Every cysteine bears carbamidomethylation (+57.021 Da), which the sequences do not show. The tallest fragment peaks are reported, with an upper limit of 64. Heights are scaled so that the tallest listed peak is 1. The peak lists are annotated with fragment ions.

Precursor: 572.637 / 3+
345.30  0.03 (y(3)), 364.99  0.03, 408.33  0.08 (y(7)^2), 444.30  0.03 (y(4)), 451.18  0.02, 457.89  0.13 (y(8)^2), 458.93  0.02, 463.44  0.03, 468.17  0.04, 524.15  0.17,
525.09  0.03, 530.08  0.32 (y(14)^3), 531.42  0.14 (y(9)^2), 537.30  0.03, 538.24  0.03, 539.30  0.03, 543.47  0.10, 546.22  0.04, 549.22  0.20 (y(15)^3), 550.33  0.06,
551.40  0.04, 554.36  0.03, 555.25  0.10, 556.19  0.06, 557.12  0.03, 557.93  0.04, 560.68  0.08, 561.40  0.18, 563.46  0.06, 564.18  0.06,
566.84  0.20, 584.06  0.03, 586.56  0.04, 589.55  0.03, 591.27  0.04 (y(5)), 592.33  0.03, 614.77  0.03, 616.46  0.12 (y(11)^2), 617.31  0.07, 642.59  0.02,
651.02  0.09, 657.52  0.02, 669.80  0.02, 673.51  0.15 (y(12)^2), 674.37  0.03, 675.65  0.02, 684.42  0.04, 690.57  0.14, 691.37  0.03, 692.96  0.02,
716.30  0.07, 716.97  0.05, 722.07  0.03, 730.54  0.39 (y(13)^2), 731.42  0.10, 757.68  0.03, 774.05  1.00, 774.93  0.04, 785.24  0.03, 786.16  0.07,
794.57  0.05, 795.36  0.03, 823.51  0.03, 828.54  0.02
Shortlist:
#1 AGQNNVAFVSHFVLGR (secure)
PTMs: none
Explained intensity: 31%
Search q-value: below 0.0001
Observed mass: 1714.889 Da
Order taken from the database: V6-A7, S10-H11, L14-R16

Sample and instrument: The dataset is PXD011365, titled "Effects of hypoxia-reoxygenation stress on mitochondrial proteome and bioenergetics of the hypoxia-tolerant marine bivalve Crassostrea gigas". The origin of the sample is Magallana gigas. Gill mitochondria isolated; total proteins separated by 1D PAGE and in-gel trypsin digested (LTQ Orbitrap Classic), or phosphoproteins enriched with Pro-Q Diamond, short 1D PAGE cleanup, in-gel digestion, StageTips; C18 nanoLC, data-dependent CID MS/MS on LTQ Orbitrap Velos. Sample conditions: material: gill mitochondria; extract: phosphoprotein-enriched mitochondrial proteins. Protease: trypsin. For these spectra the fragmentation method was CID. Fragment masses are of low resolution, good to about 0.5 m/z.